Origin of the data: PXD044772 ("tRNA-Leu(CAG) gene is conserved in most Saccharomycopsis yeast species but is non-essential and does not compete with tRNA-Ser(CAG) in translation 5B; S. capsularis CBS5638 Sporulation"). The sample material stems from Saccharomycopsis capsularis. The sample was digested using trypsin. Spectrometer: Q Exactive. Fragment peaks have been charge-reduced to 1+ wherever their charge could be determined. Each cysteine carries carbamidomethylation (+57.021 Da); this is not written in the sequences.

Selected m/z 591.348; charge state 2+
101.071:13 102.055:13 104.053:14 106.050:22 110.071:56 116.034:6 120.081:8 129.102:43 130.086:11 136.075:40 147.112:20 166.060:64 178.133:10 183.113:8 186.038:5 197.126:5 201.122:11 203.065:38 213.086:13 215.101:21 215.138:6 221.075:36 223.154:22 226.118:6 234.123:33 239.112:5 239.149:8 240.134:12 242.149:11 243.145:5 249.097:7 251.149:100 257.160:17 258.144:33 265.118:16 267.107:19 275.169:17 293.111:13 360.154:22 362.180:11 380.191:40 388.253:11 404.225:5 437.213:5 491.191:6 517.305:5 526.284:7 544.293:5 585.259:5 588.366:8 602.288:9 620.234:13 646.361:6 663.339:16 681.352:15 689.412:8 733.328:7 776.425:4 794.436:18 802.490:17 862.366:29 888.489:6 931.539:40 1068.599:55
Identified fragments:
b2: 251.15
imm H: 110.07
y9: 1068.60
y1-H2O: 129.10
y8: 931.54
b3: 380.19
y2-NH3: 258.14
a2: 223.15
y1: 147.11
HE internal: 267.11
b7: 794.44
y2: 275.17
y2-H2O: 257.16
b6-H2O: 663.34
b6: 681.35
imm E: 102.06
imm Q: 101.07
IQ internal: 242.15
y3: 388.25
b3-H2O: 362.18
SL internal: 201.12
y1-NH3: 130.09
y6: 689.41
SL-H2O internal: 183.11
y5: 588.37
y9-NH3(2+): 526.28
HE-H2O internal: 249.10
LT internal: 215.14
HE-CO internal: 239.11
LT-H2O internal: 197.13
b7-H2O: 776.43
Leading candidate: IHELTSLIQK - secure
Elemental formula: C53H92N14O16 | Cleavages seen: 9 of 9 | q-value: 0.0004 | From protein: Small ribosomal subunit protein uS3 (DASC09_042380, A0AAV5QRY9) | Observed mass: 1180.681 Da | Order not fixed by the main ion series: none